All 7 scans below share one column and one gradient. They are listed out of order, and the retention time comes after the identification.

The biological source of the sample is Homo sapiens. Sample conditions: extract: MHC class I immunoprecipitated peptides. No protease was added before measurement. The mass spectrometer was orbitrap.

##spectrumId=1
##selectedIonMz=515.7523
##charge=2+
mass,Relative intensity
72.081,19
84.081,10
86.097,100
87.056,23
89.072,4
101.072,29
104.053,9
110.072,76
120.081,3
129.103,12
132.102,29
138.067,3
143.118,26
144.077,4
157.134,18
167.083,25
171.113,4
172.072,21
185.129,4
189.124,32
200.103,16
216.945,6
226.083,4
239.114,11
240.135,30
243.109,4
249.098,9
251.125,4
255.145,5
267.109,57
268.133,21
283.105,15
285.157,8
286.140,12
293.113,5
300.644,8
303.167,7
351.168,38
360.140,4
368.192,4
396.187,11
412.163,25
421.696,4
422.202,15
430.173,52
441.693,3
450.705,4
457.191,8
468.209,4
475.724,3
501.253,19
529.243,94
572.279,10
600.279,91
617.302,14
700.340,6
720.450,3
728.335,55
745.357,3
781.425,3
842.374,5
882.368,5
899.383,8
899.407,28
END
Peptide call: HEYVAQNGI
Confidence: 0.99
Assignments: 86.097 is L/I immonium, 529.243 is b4, 600.279 is b5, 110.072 is H immonium, 267.109 is b2, 728.335 is b6, 430.173 is b3, 189.124 is y2, 101.072 is Q immonium, 132.102 is y1, 899.407 is b8, 412.163 is b3-H2O, 87.056 is N immonium, 172.072 is internal NG, 72.081 is V immonium, 200.103 is internal AQ, 286.140 is y3-NH3, 239.114 is a2, 249.098 is b2-H2O, 300.644 is b5^2, 285.157 is y3-H2O, 303.167 is y3, 700.340 is a6, 882.368 is b8-NH3, 842.374 is b7, 293.113 is internal EY, 171.113 is y2-H2O, 243.109 is internal QN, 421.696 is b7^2, 144.077 is internal NG-CO, 441.693 is b8-NH3^2
Eluted at 40.4 min

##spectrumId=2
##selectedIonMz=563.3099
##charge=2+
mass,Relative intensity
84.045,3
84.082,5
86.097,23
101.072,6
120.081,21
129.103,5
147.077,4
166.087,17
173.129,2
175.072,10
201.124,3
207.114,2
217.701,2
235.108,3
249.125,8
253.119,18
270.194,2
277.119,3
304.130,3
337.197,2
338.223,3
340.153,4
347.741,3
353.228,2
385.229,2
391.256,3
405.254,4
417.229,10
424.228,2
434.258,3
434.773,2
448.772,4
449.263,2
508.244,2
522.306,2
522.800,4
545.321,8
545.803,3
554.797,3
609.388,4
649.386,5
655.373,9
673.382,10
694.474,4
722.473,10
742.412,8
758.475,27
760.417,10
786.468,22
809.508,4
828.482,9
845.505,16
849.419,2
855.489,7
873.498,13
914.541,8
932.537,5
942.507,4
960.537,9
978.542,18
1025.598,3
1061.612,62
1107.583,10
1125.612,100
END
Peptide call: RLM(+15.99)KQISSF
Confidence: 0.99
Assignments: 1125.612 is parent, 758.475 is a6, 86.097 is L/I immonium, 786.468 is b6, 120.081 is F immonium, 253.119 is y2, 166.087 is y1, 845.505 is a7, 873.498 is b7, 722.473 is b6-CH4SO, 417.229 is b3, 673.382 is b5, 655.373 is b5-H2O, 960.537 is b8, 545.321 is b4, 855.489 is b7-H2O, 101.072 is Q immonium, 932.537 is a8, 84.082 is K-NH3 immonium, 609.388 is b5-CH4SO, 340.153 is y3, 84.045 is Q-NH3 immonium, 235.108 is y2-H2O, 554.797 is parent-NH3^2, 337.197 is b5^2, 270.194 is b2, 385.229 is b6-NH3^2, 353.228 is b3-CH4SO
Eluted at 38.7 min

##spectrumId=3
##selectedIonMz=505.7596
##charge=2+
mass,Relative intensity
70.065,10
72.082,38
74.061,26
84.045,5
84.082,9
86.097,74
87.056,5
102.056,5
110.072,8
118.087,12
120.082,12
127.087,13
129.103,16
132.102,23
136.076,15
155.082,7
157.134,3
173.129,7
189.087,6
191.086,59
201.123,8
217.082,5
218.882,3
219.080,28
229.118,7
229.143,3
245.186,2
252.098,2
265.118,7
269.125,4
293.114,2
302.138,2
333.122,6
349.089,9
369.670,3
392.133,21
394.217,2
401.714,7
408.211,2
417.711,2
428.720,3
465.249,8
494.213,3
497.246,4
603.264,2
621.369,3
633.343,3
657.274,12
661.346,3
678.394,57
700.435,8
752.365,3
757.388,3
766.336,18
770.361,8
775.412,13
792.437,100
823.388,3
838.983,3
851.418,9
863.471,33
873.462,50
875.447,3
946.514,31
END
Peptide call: M(+15.99)ANGGRYLL
Confidence: 0.99
Assignments: 792.437 is y7, 86.097 is L/I immonium, 191.086 is a2, 678.394 is y6, 863.471 is y8, 219.080 is b2, 132.102 is y1, 766.336 is b7, 136.076 is Y immonium, 775.412 is y7-NH3, 155.082 is b2-CH4SO, 333.122 is b3, 87.056 is N immonium, 269.125 is b3-CH4SO, 497.246 is parent-NH3^2, 621.369 is y5, 302.138 is b6^2, 245.186 is y2, 603.264 is b6
Eluted at 52.8 min

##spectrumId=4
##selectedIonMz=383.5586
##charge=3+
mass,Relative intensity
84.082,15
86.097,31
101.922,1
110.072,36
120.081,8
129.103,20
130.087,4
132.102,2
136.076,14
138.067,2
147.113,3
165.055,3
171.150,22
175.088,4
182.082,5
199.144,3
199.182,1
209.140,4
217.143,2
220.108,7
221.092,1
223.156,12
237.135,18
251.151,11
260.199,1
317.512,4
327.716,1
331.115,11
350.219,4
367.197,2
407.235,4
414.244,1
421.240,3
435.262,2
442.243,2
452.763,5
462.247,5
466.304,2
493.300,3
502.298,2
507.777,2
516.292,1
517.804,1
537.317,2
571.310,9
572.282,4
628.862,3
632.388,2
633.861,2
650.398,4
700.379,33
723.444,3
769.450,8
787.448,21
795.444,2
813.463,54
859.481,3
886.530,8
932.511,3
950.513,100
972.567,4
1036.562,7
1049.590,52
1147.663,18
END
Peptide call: VVHLKRFSY
Confidence: 0.99
Assignments: 950.513 is y7, 813.463 is y6, 1049.590 is y8, 110.072 is H immonium, 700.379 is y5, 86.097 is L/I immonium, 171.150 is a2, 237.135 is internal VH, 84.082 is K-NH3 immonium, 136.076 is Y immonium, 223.156 is internal HL-CO, 251.151 is internal HL, 120.081 is F immonium, 182.082 is y1, 209.140 is internal VH-CO, 407.235 is y6^2, 350.219 is internal VHL, 572.282 is y4, 317.512 is y7^3, 199.144 is b2, 932.511 is y7-H2O, 516.292 is y8-H2O^2
Eluted at 42.3 min

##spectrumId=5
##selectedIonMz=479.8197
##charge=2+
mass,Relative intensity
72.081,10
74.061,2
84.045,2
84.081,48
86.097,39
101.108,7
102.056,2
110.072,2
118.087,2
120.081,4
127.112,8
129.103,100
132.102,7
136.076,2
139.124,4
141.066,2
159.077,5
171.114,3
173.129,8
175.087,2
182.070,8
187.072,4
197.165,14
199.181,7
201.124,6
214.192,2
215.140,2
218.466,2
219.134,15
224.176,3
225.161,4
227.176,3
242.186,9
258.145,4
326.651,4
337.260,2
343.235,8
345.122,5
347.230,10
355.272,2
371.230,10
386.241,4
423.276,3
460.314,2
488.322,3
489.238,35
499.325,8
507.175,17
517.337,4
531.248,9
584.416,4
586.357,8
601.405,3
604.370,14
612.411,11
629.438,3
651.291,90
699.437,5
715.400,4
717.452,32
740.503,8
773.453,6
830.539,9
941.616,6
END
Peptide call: KILSGLKSL
Confidence: 0.99
Assignments: 84.081 is K-NH3 immonium, 86.097 is L/I immonium, 717.452 is y7, 219.134 is y2, 604.370 is y6, 612.411 is b6, 371.230 is internal ILSG, 347.230 is y3, 830.539 is y8, 242.186 is b2, 499.325 is b5, 740.503 is b7, 586.357 is y6-H2O, 101.108 is a1, 132.102 is y1, 201.124 is y2-H2O, 699.437 is y7-H2O, 517.337 is y5, 258.145 is internal LSG, 584.416 is a6, 386.241 is internal SGLK, 225.161 is b2-NH3, 224.176 is b2-H2O, 355.272 is b3, 337.260 is b3-H2O, 214.192 is a2, 460.314 is y4
Eluted at 54.0 min

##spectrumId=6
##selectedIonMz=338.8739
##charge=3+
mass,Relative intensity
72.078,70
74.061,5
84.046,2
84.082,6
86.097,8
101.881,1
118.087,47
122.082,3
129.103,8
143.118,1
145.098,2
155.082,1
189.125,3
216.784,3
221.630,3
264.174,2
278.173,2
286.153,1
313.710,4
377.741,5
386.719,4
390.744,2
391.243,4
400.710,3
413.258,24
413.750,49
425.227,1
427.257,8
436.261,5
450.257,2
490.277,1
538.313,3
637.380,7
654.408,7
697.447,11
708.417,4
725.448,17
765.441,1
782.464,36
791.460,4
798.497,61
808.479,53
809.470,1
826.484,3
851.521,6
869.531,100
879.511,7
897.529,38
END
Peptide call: RERLVATAV
Confidence: 0.99
Assignments: 869.531 is a8, 798.497 is a7, 808.479 is b7-H2O, 413.750 is b7^2, 118.087 is y1, 897.529 is b8, 725.448 is b6, 697.447 is a6, 86.097 is L/I immonium, 879.511 is b8-H2O, 654.408 is b5, 637.380 is b5-NH3, 74.061 is T immonium, 708.417 is b6-NH3, 189.125 is y2, 826.484 is b7, 538.313 is b4-NH3, 221.630 is b3^2, 84.046 is E-H2O immonium, 278.173 is b4^2, 809.470 is b7-NH3, 286.153 is b2, 425.227 is b3-NH3
Eluted at 37.8 min

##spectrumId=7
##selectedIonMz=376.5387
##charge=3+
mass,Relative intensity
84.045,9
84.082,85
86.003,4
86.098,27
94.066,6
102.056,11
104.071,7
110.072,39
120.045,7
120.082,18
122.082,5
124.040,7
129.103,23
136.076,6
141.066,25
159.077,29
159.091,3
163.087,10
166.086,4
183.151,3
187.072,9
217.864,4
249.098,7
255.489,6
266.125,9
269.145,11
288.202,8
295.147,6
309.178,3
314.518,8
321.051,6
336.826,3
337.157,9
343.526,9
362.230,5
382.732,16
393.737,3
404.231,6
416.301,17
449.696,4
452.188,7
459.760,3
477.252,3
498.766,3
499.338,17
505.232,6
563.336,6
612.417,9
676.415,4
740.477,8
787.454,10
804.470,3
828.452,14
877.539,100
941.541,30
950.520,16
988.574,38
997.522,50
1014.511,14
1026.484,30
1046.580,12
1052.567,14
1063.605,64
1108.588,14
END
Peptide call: GEHQLM(+15.99)KRI
Confidence: 0.99
Assignments: 877.539 is y7-CH4SO, 84.082 is K-NH3 immonium, 110.072 is H immonium, 941.541 is y7, 159.077 is a2, 86.098 is L/I immonium, 416.301 is y3, 499.338 is y4-CH4SO, 1052.567 is y8-H2O, 102.056 is E immonium, 787.454 is y6-NH3, 187.072 is b2, 612.417 is y5-CH4SO, 84.045 is E-H2O immonium, 288.202 is y2, 314.518 is y7^3, 740.477 is y6-CH4SO, 452.188 is b4, 563.336 is y4, 676.415 is y5, 804.470 is y6
Eluted at 19.9 min